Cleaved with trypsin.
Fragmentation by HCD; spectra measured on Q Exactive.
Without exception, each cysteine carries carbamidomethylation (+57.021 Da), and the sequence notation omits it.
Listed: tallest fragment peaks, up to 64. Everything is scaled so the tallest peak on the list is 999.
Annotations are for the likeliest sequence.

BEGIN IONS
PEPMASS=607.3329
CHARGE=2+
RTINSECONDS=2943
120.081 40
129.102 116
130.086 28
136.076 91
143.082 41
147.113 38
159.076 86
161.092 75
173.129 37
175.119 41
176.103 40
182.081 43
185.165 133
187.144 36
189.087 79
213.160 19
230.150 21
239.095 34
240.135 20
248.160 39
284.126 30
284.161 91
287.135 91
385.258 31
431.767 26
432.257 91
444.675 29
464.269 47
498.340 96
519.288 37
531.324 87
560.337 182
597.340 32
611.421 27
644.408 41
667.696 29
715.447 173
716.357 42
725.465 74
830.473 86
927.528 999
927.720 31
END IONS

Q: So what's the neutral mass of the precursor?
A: 1212.651 Da [(m/z − 1.00728) × 2].

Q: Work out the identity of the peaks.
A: 927.53 = y(9)+, 715.45 = y(7)+, 185.17 = int. LV-CO, 287.14 = b(3)+, 432.26 = y(4)+, 531.32 = y(5)+, 159.08 = b(2)+, 830.47 = y(8)+, 464.27 = y(9)++, 644.41 = y(6)+, 175.12 = y(1)+, 519.29 = y(10)-H2O++, 284.13 = int. PDA, 213.16 = int. LV

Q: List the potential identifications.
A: TGQPDALVSLGR
Confidence in the match: confident, 99%

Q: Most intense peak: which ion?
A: The annotation at m/z 927.528 is y(9)+, which stands for the last 9 residues (PDALVSLGR), charge 1+.

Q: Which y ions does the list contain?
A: y1, y4, y5, y6, y7, y8 and y9.

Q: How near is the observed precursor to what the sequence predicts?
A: The theoretical value, m/z 607.3304, yields a relative error of +4.1 ppm.

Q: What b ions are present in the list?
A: b2 and b3.